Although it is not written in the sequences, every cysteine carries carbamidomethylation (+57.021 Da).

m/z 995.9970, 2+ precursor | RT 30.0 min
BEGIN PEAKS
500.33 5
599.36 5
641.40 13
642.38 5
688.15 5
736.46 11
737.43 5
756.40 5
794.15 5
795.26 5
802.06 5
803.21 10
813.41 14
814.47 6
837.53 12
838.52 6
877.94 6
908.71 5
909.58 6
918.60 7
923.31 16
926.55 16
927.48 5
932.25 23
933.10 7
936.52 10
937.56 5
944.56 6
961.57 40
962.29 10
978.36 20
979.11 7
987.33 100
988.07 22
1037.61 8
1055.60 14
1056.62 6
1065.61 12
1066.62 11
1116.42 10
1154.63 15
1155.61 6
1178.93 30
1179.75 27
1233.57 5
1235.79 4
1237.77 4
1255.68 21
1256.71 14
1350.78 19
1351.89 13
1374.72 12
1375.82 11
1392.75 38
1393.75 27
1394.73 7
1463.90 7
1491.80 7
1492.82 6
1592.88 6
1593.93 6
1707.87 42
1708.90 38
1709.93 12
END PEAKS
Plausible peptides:
1. AWELVHTVELGDIEDHK (high, 99%)
PTMs: none
Chemical formula: C89H135N23O29
Mass error: -0.1 ppm
Intensity explained: 68%
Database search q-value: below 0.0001
Precursor neutral mass: 1989.979 Da
Peak annotations: 987.33 (parent-H2O(2+)), 1707.87 (b15), 1708.90 (b15 isotope), 1392.75 (y12), 1393.75 (y12 isotope), 1255.68 (y11), 1350.78 (b12), 926.55 (y8), 923.31 (b16(2+)), 1154.63 (y10), 813.41 (y7), 1055.60 (y9), 1256.71 (y11 isotope), 641.40 (y5), 1351.89 (b12 isotope), 837.53 (b7), 1065.61 (b9), 1374.72 (y12-H2O), 1375.82 (y12-H2O isotope), 736.46 (b6), 936.52 (b8), 803.21 (y14(2+)), 1491.80 (y13), 918.60 (b8-H2O), 1463.90 (b13), 1155.61 (y10 isotope), 909.58 (y8-NH3), 1056.62 (y9 isotope), 1492.82 (y13 isotope), 1593.93 (b14 isotope), 1592.88 (b14), 814.47 (y7 isotope), 838.52 (b7 isotope), 500.33 (b4), 737.43 (b6 isotope), 642.38 (y5 isotope), 927.48 (y8 isotope), 599.36 (b5), 756.40 (y6), 937.56 (b8 isotope), 1237.77 (y11-H2O), 1235.79 (b11)

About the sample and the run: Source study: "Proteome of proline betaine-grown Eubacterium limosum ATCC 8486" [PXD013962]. The sample comes from Eubacterium limosum. Anaerobic cultures harvested at OD600 0.45; cryogrinding, RIPA and urea/thiourea lysis, TCA precipitation, trypsin digestion; 2D LC (high-pH C18, 8 fractions, then low-pH C18) on Orbitrap Fusion with CID/ETD ion-trap MS2. Proteins were digested with trypsin. Spectra were acquired on Orbitrap Fusion. Low-resolution MS/MS; allow 0.5 m/z on fragment masses.